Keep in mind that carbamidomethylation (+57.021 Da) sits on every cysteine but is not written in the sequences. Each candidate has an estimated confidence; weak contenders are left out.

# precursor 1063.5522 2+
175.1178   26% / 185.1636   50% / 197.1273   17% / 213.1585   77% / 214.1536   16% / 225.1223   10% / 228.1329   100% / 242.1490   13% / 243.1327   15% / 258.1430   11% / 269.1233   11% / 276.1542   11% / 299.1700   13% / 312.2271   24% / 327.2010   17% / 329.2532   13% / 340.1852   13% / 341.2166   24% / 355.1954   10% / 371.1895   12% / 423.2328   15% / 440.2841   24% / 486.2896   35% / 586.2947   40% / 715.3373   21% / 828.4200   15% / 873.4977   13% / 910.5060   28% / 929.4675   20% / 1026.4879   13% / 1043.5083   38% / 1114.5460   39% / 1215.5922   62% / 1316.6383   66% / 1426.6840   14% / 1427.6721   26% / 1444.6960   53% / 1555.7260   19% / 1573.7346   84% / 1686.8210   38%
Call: LVVQIEQTTANTIEYTFR [almost certain]
Modifications: none; Calculated mass: 2125.1055 Da; Precursor mass error: -7.4 ppm; Share of listed intensity explained: 85%; Bonds covered: 15 of 17; Organism: Flavobacterium johnsoniae; Order taken from the database: L1-V2, T16-F17
Ions assigned:
175.1178 y1
185.1636 a2
213.1585 b2
214.1536 int. QI-CO
225.1223 int. IE-H2O
228.1329 int. VQ
242.1490 int. QI
243.1327 int. IE
312.2271 b3
327.2010 int. VVQ
341.2166 int. VQI
371.1895 int. QIE
423.2328 y3
440.2841 b4
586.2947 y4
715.3373 y5
828.4200 y6
929.4675 y7
1026.4879 y8-NH3
1043.5083 y8
1114.5460 y9
1215.5922 y10
1316.6383 y11
1426.6840 y12-H2O
1427.6721 y12-NH3
1444.6960 y12
1555.7260 y13-H2O
1573.7346 y13
1686.8210 y14

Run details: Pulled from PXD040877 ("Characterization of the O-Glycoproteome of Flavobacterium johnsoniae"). Biological source: Flavobacterium johnsoniae UW101. Conditions of this sample: strain: UW101; material: soluble fraction; extract: SDS-PAGE gel bands, trypsin digest. Enzyme: trypsin. Acquired on Orbitrap Fusion Lumos.